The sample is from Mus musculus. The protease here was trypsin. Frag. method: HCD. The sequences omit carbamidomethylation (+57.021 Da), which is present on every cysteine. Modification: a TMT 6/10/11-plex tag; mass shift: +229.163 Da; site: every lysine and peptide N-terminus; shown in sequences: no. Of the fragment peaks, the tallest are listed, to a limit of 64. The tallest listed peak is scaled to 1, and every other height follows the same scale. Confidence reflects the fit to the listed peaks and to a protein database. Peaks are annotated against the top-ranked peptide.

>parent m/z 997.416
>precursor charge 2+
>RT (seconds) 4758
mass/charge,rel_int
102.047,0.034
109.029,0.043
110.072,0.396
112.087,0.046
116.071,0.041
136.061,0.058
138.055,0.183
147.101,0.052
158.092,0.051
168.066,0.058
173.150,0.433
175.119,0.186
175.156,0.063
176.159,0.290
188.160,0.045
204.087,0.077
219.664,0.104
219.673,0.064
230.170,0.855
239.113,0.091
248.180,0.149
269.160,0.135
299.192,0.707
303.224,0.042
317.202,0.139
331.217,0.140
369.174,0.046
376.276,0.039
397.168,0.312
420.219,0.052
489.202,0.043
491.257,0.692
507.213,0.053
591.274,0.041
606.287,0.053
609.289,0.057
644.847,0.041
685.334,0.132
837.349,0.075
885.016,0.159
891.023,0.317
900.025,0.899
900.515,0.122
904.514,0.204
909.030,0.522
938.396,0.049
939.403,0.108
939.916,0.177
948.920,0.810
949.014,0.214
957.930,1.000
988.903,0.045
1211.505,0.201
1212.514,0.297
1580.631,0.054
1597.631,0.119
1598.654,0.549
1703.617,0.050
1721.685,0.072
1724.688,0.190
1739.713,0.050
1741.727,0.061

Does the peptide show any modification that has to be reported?
Yes, the peptide bears phosphorylation on S1.

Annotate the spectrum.
mz,ion
175.119,y1 +R
420.219,y4 +STG
491.257,y5 +A
606.287,y6 +D
837.349,y8 +CA
938.396,y9 +T
1211.505,y11 +SW
1597.631,y15
397.168,b1 +S[+79.9663]
158.092,y1-NH3
1580.631,y15-NH3
685.334,b5-H3PO4
369.174,a1
988.903,parent-NH3²⁺
112.087,imm(R-NH3)
230.170,intact tag
1212.514,y11 isotope

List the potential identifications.
S[+79.9663]PSSDSWTCADASTGR (near certain, 98%)